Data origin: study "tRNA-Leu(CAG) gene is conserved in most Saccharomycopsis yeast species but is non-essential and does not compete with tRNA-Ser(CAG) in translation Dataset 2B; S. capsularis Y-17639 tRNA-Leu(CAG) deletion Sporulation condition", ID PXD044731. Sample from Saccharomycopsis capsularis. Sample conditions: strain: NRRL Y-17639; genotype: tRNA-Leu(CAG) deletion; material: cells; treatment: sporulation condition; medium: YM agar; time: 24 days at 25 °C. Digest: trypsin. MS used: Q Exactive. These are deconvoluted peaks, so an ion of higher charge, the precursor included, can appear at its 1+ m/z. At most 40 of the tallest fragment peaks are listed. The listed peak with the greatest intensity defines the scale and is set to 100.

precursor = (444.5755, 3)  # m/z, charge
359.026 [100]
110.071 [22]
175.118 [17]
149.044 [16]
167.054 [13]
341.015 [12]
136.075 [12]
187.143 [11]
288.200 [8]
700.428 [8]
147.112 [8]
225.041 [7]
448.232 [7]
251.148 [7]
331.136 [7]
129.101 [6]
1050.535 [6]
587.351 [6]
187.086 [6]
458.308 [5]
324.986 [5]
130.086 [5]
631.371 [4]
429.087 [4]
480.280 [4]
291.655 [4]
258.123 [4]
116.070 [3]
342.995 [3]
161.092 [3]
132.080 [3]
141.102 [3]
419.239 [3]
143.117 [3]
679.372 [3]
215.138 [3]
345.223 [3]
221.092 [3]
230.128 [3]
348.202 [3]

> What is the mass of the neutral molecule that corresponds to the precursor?
Mass (neutral) 1330.705 Da, computed as (m/z − 1.00728) × 3.

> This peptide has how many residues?
12 amino acid residues.

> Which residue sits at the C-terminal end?
Residue: lysine (K).

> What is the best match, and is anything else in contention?
APLHYAAQYGLK
ID confidence: very high, 99%

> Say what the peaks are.
147.11 y1
480.28 y4
679.37 y6
1050.54 y9
419.24 b4
291.66 b5^2
129.10 y1-18
130.09 y1-17
141.10 a2
110.07 imm H
136.08 imm Y

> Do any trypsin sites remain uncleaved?
None.

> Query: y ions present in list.
y1, y4, y6 and y9.

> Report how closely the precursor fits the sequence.
Since the calculated m/z is 444.5751, the error works out to +1.0 ppm.